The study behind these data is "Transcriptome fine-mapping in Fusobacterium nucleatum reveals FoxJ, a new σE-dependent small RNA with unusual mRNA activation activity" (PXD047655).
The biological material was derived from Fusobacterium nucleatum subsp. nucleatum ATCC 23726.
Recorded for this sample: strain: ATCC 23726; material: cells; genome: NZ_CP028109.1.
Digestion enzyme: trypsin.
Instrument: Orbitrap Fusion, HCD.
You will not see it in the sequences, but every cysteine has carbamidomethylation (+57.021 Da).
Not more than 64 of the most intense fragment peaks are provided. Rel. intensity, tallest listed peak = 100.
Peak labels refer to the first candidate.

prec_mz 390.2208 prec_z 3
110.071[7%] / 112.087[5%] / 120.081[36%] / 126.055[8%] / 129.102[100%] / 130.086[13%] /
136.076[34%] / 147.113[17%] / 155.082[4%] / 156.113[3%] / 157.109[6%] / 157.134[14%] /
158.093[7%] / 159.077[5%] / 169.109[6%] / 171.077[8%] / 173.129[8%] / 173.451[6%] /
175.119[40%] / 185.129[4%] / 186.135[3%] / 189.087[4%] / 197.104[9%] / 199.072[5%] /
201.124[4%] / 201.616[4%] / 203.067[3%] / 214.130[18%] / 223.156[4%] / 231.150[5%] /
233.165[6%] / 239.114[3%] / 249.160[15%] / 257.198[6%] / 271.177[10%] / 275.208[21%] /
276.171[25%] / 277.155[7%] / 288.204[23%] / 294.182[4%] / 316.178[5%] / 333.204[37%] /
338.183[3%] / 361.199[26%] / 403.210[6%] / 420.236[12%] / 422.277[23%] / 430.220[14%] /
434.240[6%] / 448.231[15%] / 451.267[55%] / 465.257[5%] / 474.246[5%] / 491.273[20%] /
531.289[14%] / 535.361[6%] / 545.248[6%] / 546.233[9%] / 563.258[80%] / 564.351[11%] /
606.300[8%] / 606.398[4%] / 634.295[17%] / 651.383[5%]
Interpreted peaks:
147.113 y1
275.208 y2
422.277 y3
535.361 y4
606.398 y5
214.130 b2
361.199 b3
448.231 b4
563.258 b5
634.295 b6
129.102 y1-H2O
130.086 y1-NH3
257.198 y2-H2O
197.104 b2-NH3
430.220 b4-H2O
545.248 b5-H2O
546.233 b5-NH3
186.135 a2
333.204 a3
420.236 a4
606.300 a6
112.087 R-NH3 immonium
120.081 F immonium
Likeliest peptide: RGFSN(deam)AIFKK (99%)
PTMs: deamidation on N5; Calculated mass: 1167.6400 Da; Precursor mass error: +0.5 ppm; Explained intensity: 54%; Backbone bonds with an ion: 8 of 9; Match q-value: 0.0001; Protein's organism: Fusobacterium nucleatum; Observed mass: 1167.641 Da